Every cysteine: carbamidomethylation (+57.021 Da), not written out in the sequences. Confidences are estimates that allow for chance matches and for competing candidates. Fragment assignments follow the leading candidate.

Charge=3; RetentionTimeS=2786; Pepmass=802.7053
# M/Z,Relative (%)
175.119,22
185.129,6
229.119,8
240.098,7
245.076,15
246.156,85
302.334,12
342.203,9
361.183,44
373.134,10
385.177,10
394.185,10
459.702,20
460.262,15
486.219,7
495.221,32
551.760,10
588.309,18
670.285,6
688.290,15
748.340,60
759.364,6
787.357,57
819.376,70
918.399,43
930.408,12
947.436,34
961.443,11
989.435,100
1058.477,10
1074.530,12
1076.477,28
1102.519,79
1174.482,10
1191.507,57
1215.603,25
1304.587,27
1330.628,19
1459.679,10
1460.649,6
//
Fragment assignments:
175.119	y1+ +R
246.156	y2+ +A
361.183	y3+ +D
588.309	y5+ +QV
748.340	y6+ +C
819.376	y7+ +A
947.436	y8+ +Q
1076.477	y9+ +E
1191.507	y10+ +D
1304.587	y11+ +L
688.290	b6+
787.357	b7+ +V
394.185	b7++
918.399	b8+ +M
459.702	b8++
989.435	b9+ +A
495.221	b9++
1102.519	b10+ +L
551.760	b10++
1215.603	b11+ +L
1330.628	b12+ +D
1459.679	b13+ +E
930.408	y8-NH3+
1058.477	y9-H2O+
1174.482	y10-NH3+
670.285	b6-H2O+
385.177	b7-H2O++
486.219	b9-H2O++
759.364	a7+
961.443	a9+
1074.530	a10+
185.129	AL internal
229.119	LD internal
245.076	DE internal
342.203	LLD internal
373.134	DEQ internal
Assignment: RGDEETVMALLDEQACQVDAR (99%)
Chemical formula: C96H160N30O38S2
Calculated mass: 2405.0951 Da
Precursor error: -0.4 ppm
Backbone bonds with an ion: 14 of 20
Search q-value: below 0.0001
Residues whose order the peaks leave open: R1-T6, Q17-V18

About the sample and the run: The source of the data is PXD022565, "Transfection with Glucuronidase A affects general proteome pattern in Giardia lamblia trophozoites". Source species: Giardia duodenalis assemblage B. Experimental condition: strain: WBC6; material: trophozoites; genotype: wild type (untransfected); medium: modified TYI-S-33. Peptides were produced with trypsin as the protease. Instrument: Q Exactive HF (fragmentation by HCD).